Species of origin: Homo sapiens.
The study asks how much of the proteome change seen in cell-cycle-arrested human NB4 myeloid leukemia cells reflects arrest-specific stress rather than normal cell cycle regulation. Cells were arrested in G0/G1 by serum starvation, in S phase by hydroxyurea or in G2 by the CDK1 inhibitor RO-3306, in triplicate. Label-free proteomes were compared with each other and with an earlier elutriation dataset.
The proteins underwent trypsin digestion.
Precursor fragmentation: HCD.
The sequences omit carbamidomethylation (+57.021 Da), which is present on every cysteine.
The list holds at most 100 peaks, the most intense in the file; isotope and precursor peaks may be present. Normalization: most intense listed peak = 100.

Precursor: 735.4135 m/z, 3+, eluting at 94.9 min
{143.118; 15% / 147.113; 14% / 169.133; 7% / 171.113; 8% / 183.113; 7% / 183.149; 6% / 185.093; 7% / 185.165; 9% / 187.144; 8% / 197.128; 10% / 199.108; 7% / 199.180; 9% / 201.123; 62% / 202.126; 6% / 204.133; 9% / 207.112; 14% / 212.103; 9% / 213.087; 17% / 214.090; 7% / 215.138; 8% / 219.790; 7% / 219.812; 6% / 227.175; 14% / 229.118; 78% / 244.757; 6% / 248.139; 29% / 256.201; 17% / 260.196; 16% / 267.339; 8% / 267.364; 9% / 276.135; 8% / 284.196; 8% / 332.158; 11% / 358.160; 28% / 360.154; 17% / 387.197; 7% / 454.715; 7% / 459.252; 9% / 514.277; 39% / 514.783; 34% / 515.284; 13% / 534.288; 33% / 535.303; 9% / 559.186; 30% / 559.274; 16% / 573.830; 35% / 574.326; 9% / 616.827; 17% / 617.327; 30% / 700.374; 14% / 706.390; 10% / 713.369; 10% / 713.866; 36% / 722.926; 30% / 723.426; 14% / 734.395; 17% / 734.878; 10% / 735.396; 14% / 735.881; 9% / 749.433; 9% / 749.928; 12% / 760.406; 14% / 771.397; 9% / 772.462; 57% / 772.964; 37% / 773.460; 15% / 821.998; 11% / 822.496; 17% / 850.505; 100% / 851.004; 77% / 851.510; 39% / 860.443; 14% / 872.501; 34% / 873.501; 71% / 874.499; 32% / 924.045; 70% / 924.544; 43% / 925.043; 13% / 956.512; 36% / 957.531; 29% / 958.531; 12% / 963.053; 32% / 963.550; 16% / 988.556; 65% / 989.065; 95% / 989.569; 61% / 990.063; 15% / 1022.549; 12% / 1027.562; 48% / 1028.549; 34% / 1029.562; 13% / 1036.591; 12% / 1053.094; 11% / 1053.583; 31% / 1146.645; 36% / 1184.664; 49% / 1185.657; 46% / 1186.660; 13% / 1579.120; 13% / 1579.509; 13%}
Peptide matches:
#1 VEEFGVVSNTRLIAAATSVLK (prob. 0.90)
Modifications: none; Formula: C98H166N26O31; Monoisotopic mass: 2203.2212 Da; Matched intensity: 42%; Cleavages seen: 9 of 20; Protein match: Cyclin-C (CCNC, P24863); Location: 97-117
Ion assignments: 147.113 (y1 +K), 260.196 (y2 +L), 722.926 (y14 2+), 772.462 (y15 2+ +V), 821.998 (y16 2+ +V), 850.505 (y17 2+ +G), 924.045 (y18 2+ +F), 988.556 (y19 2+ +E), 1053.094 (y20 2+ +E), 229.118 (b2 +VE), 358.160 (b3 +E), 215.138 (y4-NH3 2+), 201.123 (a2), 202.126 (a2 isotope), 723.426 (y14 2+ isotope), 772.964 (y15 2+ isotope), 773.460 (y15 2+ 2nd isotope), 822.496 (y16 2+ isotope), 851.004 (y17 2+ isotope), 851.510 (y17 2+ 2nd isotope), 924.544 (y18 2+ isotope), 925.043 (y18 2+ 2nd isotope), 989.065 (y19 2+ isotope), 989.569 (y19 2+ 2nd isotope), 990.063 (y19 2+ 3rd isotope)